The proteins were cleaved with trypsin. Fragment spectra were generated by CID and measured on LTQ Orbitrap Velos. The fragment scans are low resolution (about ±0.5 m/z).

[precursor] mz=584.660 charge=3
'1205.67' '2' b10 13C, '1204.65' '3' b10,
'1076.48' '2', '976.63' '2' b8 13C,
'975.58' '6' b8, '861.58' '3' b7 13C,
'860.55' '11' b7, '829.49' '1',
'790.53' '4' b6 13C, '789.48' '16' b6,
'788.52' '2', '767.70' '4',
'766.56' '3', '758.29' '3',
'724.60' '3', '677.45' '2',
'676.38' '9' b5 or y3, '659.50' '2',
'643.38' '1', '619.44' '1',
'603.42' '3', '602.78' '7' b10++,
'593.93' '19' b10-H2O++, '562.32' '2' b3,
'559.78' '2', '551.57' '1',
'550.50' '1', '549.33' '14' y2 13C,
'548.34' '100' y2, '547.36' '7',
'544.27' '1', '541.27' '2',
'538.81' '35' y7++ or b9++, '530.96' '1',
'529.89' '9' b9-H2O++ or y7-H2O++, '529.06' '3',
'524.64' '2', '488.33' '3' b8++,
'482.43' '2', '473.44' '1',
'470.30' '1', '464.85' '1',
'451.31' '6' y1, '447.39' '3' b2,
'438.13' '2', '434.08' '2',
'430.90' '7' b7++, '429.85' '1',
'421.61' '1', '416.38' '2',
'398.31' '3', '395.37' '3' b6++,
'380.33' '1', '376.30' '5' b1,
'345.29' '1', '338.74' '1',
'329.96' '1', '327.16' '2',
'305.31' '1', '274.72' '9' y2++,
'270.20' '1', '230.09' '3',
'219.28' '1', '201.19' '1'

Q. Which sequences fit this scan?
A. [+304.2054]-AADGGLADTQPK[+304.2054]
Conf.: 99%
Next best: none

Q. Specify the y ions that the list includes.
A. y1 and y2.

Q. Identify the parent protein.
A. Transcription factor E2-alpha (Tcf3, A0A0G2K030, Rattus norvegicus), residues 162 to 173.

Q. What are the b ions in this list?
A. b1, b2, b3, b6, b7, b8 and b10.